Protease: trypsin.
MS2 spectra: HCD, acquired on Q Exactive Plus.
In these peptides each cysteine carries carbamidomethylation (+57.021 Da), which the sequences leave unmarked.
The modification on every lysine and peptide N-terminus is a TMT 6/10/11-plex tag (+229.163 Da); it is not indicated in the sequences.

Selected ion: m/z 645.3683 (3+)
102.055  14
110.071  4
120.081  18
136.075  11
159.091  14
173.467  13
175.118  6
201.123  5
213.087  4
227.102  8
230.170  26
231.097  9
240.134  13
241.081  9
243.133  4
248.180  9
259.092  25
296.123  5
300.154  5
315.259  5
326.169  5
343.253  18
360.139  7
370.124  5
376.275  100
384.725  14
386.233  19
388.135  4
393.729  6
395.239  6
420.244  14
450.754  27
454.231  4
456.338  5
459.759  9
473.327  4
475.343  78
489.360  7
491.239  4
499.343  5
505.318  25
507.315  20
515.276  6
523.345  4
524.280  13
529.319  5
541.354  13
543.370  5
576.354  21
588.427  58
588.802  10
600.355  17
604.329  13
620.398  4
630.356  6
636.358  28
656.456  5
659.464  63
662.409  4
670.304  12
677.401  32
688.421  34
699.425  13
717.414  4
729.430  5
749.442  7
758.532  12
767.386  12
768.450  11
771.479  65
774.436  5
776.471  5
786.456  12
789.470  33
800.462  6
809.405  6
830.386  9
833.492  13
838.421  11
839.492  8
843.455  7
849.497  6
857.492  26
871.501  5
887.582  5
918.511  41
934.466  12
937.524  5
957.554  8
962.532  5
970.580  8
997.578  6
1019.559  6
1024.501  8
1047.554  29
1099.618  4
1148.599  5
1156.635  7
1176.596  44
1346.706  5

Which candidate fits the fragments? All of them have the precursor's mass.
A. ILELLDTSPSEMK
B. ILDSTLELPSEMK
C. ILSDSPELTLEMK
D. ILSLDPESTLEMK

Candidate D. The b and y ion matches total 5 for A, 5 for B, 7 for C and 11 for D.

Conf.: firm, 99%
Fragment annotation:
- y1, 376.28
- y2, 507.32
- y3, 636.36
- y4, 749.44
- y6, 937.52
- b1, 343.25
- b2, 456.34
- b3, 543.37
- b4, 656.46
- b5, 771.48
- b7, 997.58
- a1, 315.26
- immonium E, 102.06
- whole tag, 230.17
Looks chimeric with: VAEAVSALEGVTAEK (3+, m/z 644.71): y2 505.32, b3 529.32, y3 576.35, b4 600.36, y4 677.40, b5 699.43, y5 776.47, b6 786.46, y6 833.49, b7 857.49, y7 962.53, b8 970.58, b9 1099.62, b10 1156.64